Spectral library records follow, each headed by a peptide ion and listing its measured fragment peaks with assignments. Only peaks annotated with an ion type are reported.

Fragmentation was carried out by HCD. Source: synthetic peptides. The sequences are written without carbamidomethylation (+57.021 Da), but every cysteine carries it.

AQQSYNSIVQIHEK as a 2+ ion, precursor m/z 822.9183
183.076 23 b2-NH3
200.102 57 b2
276.155 24 y2
328.160 38 b3
413.211 70 y3
415.192 24 b4
526.298 28 y4
654.357 52 y5
692.299 15 b6
714.370 18 y12-H2O²⁺
714.861 53 y12-NH3²⁺
723.375 77 y12²⁺
753.425 46 y6
761.315 13 b7-H2O
787.408 16 y13²⁺
813.913 45 precursor-H2O²⁺
814.412 56 precursor-NH3²⁺
866.510 31 y7
953.541 34 y8
1067.578 100 y9
1230.645 35 y10
1317.674 68 y11
1445.747 34 y12
Match confidence: near certain

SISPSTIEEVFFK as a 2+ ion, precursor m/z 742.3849
147.113 3 y1
157.097 3 SP-CO internal
173.128 23 a2
185.091 6 SP internal
201.123 27 b2
243.133 1 IE internal
270.144 1 b3-H2O
272.123 2 SPS internal
288.154 22 b3
294.180 4 y2
373.171 1 SPST internal
385.207 1 b4
399.221 2 PSTI internal
441.247 6 y3
454.229 1 b5-H2O
472.237 2 b5
497.765 1 y8-H2O²⁺
540.317 3 y4
541.279 2 y9-H2O²⁺
550.288 1 y9²⁺
555.275 2 b6-H2O
589.807 4 y10-H2O²⁺
598.811 100 y10²⁺
633.322 10 y11-H2O²⁺
642.327 34 y11²⁺
669.358 4 y5
698.869 2 y12²⁺
733.379 16 precursor-H2O²⁺
798.401 14 y6
911.484 14 y7
1012.533 13 y8
1025.514 1 b10-H2O
1043.523 1 b10
1081.552 2 y9-H2O
1099.565 11 y9
1178.602 1 y10-H2O
1196.615 45 y10
1265.639 1 y11-H2O
1283.646 23 y11
Match confidence: near certain